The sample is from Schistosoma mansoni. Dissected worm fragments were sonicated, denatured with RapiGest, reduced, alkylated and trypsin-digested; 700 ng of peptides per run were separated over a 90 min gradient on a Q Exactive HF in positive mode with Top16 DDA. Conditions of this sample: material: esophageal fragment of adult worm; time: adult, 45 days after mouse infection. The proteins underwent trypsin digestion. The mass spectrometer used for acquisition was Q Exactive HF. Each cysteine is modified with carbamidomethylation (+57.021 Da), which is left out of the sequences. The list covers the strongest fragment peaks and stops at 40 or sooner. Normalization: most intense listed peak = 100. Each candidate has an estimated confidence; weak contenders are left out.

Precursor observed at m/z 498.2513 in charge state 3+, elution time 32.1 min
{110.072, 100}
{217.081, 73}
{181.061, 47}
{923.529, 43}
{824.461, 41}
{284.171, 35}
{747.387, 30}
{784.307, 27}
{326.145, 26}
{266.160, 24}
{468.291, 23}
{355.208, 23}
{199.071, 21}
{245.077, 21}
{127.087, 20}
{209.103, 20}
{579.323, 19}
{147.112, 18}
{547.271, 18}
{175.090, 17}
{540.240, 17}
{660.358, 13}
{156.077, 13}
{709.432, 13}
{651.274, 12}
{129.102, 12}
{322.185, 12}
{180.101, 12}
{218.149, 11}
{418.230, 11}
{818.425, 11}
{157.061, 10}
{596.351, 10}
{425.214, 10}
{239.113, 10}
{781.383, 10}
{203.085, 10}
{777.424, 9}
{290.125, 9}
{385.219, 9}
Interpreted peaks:
y1: 147.112
y2: 284.171
y3: 355.208
y4: 468.291
y5: 596.351
y6: 709.432
y7: 824.461
y8: 923.529
b2: 245.077
b7: 784.307
y1-H2O: 129.102
y2-H2O: 266.160
y5-NH3: 579.323
b6-H2O: 651.274
a2: 217.081
internal AH: 209.103
internal TH: 239.113
internal LAH: 322.185
internal STH: 326.145
internal STHV: 425.214
imm H: 110.072
Proposed sequence: DESTHVDLQLAHK
Probability correct: 0.99
Modifications: none | Elemental formula: C63H101N19O23 | Monoisotopic mass: 1491.7318 Da | Intensity explained: 66% | Bonds covered: 9 of 12 | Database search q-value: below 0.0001 | Source protein: Annexin (G4VI62) | Protein positions: 173-185